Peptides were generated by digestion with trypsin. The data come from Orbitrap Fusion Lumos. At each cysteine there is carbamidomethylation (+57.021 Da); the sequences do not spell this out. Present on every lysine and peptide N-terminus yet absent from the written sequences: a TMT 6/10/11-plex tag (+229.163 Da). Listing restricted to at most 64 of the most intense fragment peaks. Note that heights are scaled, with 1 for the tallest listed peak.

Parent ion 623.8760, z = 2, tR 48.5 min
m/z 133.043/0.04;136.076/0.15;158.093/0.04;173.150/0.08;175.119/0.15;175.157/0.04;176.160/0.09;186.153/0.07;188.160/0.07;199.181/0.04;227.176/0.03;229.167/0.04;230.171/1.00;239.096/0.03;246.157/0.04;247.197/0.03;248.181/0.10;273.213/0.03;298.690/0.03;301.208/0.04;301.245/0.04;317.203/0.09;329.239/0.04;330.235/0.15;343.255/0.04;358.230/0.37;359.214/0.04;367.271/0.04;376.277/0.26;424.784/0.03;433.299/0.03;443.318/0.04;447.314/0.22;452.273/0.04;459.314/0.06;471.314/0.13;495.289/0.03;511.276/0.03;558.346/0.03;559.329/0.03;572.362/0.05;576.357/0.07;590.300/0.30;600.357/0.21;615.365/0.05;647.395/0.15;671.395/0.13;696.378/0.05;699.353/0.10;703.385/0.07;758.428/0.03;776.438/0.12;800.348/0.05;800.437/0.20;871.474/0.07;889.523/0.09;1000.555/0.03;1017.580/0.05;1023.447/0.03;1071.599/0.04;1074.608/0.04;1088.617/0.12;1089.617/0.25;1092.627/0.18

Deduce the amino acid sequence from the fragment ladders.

Precursor m/z = 623.8760, charge = 2+, neutral mass = 1245.737 Da.

y series, reading in from the C-terminus, initial value water plus a proton (19.018):
y1 376.277: +357.259 = K(+229.16)
y2 447.314: +71.037 = A
y3 576.357: +129.043 = E
y4 647.395: +71.038 = A
y5 776.438: +129.043 = E
y6 889.523: +113.085 = L/I
Beyond the last y ion, up to the whole peptide (MH+): 357.22 = Q with the terminal +229.16

b series | from N-terminus | start H+ (1.007):
b1 358.230: +357.223 = Q with the terminal +229.16
b2 471.314: +113.084 = L/I
b3 600.357: +129.043 = E
b4 671.395: +71.038 = A
b5 800.437: +129.042 = E
b6 871.474: +71.037 = A
Final b -> MH+ less water: 357.26 = K(+229.16)

The matching peptide is QLEAEAK; 1245.733 Da is its calculated mass. Caveat: nothing in these steps tells L from I.

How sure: very high
Fragment matches: cleaved tag 230.17; a1+ 330.24; b1+ 358.23; y1+ 376.28; a2+ 443.32; y2+ 447.31; b2+ 471.31; y3-H2O+ 558.35; y3-NH3+ 559.33; a3+ 572.36; y3+ 576.36; b3+ 600.36; parent-NH3++ 615.37; y4+ 647.40; b4+ 671.40; y5-H2O+ 758.43; y5+ 776.44; b5+ 800.44; b6+ 871.47; y6+ 889.52